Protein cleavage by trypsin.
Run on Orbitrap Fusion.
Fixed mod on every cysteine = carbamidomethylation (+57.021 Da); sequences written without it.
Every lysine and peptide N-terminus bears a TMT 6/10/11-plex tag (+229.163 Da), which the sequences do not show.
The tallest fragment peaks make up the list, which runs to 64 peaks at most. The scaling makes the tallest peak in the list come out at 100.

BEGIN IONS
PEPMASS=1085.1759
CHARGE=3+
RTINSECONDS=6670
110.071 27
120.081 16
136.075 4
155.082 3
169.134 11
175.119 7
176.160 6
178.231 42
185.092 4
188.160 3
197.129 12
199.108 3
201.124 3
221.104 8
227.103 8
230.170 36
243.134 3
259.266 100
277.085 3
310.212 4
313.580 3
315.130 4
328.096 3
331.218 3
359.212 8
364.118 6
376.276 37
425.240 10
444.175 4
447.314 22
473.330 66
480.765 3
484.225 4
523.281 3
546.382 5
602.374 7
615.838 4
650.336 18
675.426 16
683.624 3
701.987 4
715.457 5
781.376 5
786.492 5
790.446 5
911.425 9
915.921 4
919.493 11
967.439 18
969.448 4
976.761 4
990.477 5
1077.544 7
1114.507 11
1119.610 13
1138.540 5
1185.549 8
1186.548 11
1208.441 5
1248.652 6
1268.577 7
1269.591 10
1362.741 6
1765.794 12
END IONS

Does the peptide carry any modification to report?
Yes, as follows: oxidation on M9 and oxidation on M13.

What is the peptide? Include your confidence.
EYQMEGFAM(ox)FEHM(ox)IESIEDEVAK 99%

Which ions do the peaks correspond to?
110.071 immonium H; 120.081 immonium F; 136.075 immonium Y; 230.170 whole tag; 331.218 a_1; 359.212 b_1; 376.276 y_1; 447.314 y_2; 546.382 y_3; 650.336 b_3; 675.426 y_4; 781.376 b_4; 790.446 y_5; 911.425 y_21^3; 919.493 y_6; 967.439 b_6; 1114.507 b_7; 1119.610 y_8; 1185.549 b_8; 1186.548 b_8+i; 1248.652 y_9; 1268.577 b_9-64; 1269.591 b_9-64+i